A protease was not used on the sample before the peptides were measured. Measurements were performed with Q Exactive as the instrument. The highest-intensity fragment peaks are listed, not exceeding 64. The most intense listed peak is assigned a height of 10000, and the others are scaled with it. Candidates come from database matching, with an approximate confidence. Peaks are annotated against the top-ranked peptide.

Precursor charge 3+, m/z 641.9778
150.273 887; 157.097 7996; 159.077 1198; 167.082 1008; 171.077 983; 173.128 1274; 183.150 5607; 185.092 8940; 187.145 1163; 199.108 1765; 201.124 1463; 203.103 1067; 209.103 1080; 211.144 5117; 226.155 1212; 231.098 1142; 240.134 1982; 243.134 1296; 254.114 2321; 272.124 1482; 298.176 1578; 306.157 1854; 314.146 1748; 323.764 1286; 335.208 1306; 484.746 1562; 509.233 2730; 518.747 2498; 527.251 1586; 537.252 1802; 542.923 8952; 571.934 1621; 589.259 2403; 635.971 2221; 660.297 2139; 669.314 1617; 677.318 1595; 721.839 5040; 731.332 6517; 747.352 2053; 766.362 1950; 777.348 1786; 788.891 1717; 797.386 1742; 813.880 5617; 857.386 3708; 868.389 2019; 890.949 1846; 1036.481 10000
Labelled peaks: 314.146: y3, 589.259: y6, 660.297: y7, 731.332: y8, 868.389: y9, 1036.481: y11, 518.747: y11++, 721.839: y15++, 813.880: y17++, 542.923: y17+++, 857.386: y18++, 571.934: y18+++, 211.144: b2, 298.176: b3, 159.077: y2-H2O, 669.314: y14-H2O++, 183.150: a2, 635.971: parent-H2O+++, 157.097: internal PS-CO, 167.082: internal PS-H2O, 185.092: internal PS, 199.108: internal TP, 209.103: internal AH, 254.114: internal SPS-H2O, 272.124: internal SPS, 306.157: internal PAH
Best candidate: IPSPSSAFTPAHAATSSHAS - highly likely, 90%
Modified residues: none | Calculated mass: 1922.9123 Da | Matched intensity: 73% | Cleavages seen: 9 of 19 | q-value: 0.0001 | Protein: PDZ and LIM domain protein 5 (Pdlim5, Q8CI51) | Organism: Mus musculus | Measured neutral mass: 1922.912 Da